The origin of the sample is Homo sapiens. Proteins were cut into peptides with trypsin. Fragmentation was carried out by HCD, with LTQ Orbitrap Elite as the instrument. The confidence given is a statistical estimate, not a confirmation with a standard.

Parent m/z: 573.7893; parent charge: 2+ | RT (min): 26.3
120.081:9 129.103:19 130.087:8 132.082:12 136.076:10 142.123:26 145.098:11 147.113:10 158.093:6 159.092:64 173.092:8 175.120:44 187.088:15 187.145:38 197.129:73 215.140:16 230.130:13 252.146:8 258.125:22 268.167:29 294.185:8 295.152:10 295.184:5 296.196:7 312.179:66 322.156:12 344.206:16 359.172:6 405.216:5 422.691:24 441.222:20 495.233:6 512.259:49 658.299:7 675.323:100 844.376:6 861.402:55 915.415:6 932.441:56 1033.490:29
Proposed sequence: ITAWYAEHR, 0.99
Mods: none; Precursor error: +2.0 ppm; Intensity explained: 83%; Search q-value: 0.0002; Species: Homo sapiens; Neutral mass: 1145.564 Da; Residues the ladder does not order: none
Peak assignments: immonium Y = 136.08; internal TA-28 = 145.10; y1-17 = 158.09; immonium W = 159.09; internal TA = 173.09; y1 = 175.12; a2 = 187.15; b2-18 = 197.13; b2 = 215.14; internal AW-28 = 230.13; internal AW = 258.13; b3-18 = 268.17; y2-17 = 295.15; y2 = 312.18; internal TAW = 359.17; y6-17(2+) = 422.69; y3 = 441.22; y4-17 = 495.23; y4 = 512.26; y5-17 = 658.30; y5 = 675.32; y6-17 = 844.38; y6 = 861.40; y7-17 = 915.42; y7 = 932.44; y8 = 1033.49